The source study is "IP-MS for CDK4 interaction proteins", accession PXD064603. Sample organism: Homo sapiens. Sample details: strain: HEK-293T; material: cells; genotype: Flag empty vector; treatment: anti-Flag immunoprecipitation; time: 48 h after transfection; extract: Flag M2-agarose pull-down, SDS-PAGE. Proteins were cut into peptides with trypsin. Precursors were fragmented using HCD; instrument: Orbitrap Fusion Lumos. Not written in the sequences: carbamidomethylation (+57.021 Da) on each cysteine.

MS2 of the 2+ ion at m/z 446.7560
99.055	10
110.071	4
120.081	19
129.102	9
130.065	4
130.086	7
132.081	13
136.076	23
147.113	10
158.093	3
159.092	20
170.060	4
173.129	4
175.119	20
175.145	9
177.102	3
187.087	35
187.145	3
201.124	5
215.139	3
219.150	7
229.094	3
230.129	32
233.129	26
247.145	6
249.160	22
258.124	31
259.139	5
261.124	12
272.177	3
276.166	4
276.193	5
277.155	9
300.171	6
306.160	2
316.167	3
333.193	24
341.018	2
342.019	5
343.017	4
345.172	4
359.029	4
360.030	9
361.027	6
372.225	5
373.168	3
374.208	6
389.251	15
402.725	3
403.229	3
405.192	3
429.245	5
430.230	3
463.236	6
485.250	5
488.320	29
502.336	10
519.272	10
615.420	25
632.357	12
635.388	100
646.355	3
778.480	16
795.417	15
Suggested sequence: AWFVLTR - near certain, 99%
Mods: none; Precursor mass error: +0.9 ppm; Intensity explained: 43%; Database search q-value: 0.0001; Taxon: Homo sapiens; Precursor neutral mass: 891.497 Da
What each peak is: 120.081 (imm(F)); 158.093 (y1-NH3+); 159.092 (imm(W)); 175.119 (y1+); 187.145 (internal LT-CO); 215.139 (internal LT); 219.150 (internal FV-CO); 230.129 (a2+); 247.145 (internal FV); 258.124 (b2+); 259.139 (y2-NH3+); 276.166 (y2+); 372.225 (y3-NH3+); 389.251 (y3+); 402.725 (y6-NH3++); 403.229 (y6-NH3++ M+1); 405.192 (b3+); 488.320 (y4+); 635.388 (y5+)